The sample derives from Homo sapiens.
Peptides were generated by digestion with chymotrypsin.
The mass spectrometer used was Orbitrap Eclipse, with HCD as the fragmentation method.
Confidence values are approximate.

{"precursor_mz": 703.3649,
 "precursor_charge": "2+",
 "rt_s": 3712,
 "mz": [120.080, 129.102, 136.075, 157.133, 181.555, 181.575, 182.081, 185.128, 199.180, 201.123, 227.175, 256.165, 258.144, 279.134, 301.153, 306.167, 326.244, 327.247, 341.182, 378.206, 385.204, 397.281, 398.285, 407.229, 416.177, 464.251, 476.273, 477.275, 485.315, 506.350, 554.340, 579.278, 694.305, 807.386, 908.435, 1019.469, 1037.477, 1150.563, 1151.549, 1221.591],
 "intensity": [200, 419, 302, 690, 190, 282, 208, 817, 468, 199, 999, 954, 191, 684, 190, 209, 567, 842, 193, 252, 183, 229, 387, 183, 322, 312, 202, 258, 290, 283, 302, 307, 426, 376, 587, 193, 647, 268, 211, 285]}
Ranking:
- LAALETLDN(deam)GKPY 0.99
PTMs: deamidation on N9; Formula: C63H100N14O22; Monoisotopic mass: 1404.7137 Da; Error: +1.1 ppm; Backbone bonds with an ion: 11 of 12; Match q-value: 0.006; Source protein: Aldehyde dehydrogenase, mitochondrial (ALDH2, P05091); Protein positions: 119-131; Precursor neutral mass: 1404.715 Da
Annotation: 136.075 Y immonium | 157.133 a2 | 182.081 y1 | 185.128 b2 | 256.165 b3 | 279.134 y2 | 301.153 internal N(deam)GK | 407.229 y3 | 416.177 internal DN(deam)GK | 464.251 y4 | 579.278 y5 | 694.305 y6 | 807.386 y7 | 908.435 y8 | 1019.469 y9-18 | 1037.477 y9 | 1150.563 y10 | 1221.591 y11